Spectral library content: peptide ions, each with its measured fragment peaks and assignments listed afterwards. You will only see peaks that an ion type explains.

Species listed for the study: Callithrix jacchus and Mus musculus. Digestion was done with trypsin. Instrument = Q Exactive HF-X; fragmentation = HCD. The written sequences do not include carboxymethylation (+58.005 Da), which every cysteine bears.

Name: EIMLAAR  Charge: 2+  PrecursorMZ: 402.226
84.045/14 imm(E-H2O)
86.097/100 imm(L/I)
102.055/12 a1
104.053/97 imm(M)
158.093/6 y1-NH3
175.119/37 y1
215.139/86 a2
217.137/19 int. IM-CO
225.123/7 b2-H2O
229.129/8 y2-NH3
243.133/16 b2
245.131/8 int. IM
246.155/24 y2
300.168/7 y3-NH3
316.166/7 int. MLA
317.193/76 y3
356.163/11 b3-H2O
430.276/60 y4
561.316/53 y5
Conf.: 0.98

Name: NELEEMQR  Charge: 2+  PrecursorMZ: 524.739
84.045/17 imm(E-H2O)
86.097/100 imm(L/I)
87.056/35 a1
102.055/30 imm(E)
175.119/42 y1
216.098/56 a2
226.080/34 b2-H2O
227.067/9 b2-NH3
244.092/59 b2
286.151/19 y2-NH3
303.178/11 y2
357.175/21 b3
434.217/23 y3
563.266/35 y4
674.283/24 y5-H2O
692.305/59 y5
805.383/56 y6
Conf.: 0.99

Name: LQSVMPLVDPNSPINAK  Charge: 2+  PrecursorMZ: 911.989
129.102/37 y1-H2O
147.112/17 y1
183.149/15 int. PL-CO
187.108/9 int. SV
201.124/8 y2-NH3
211.144/14 int. PL
212.103/14 int. PN
213.088/8 int. DP
225.124/11 b2-NH3
242.150/69 b2
310.214/9 int. PLV
311.171/44 b3-H2O
315.168/9 y3-NH3
318.147/12 int. SVM
329.182/24 b3
410.239/31 b4-H2O
425.241/15 int. PLVD
428.256/16 b4
542.334/23 y5
840.458/100 y8
955.482/27 y9
1054.563/13 y10
1247.669/8 y12-NH3
1264.687/85 y12
1360.674/11 b13-H2O
1395.723/19 y13
1581.833/9 y15
Conf.: 0.99

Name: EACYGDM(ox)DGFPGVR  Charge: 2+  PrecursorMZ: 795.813
120.081/11 imm(F)
136.075/97 imm(Y)
155.081/8 int. PG
173.092/19 a2
175.119/35 y1
183.076/10 b2-H2O
201.086/22 b2
274.186/5 y2
297.089/27 int. CY-CO
325.084/6 int. CY
331.207/10 y3
336.118/7 int. YGD
344.089/16 b3-H2O
362.099/23 b3
411.234/8 y4-NH3
428.260/100 y4
507.154/5 b4-H2O
575.332/15 y5
615.264/6 y11++
632.352/41 y6
747.379/45 y7
830.410/15 y8-CH4SO
894.403/14 y8
945.437/7 y9-CH4SO
1002.460/31 y10-CH4SO
1009.434/11 y9
1066.462/37 y10
1229.521/13 y11
Conf.: 0.99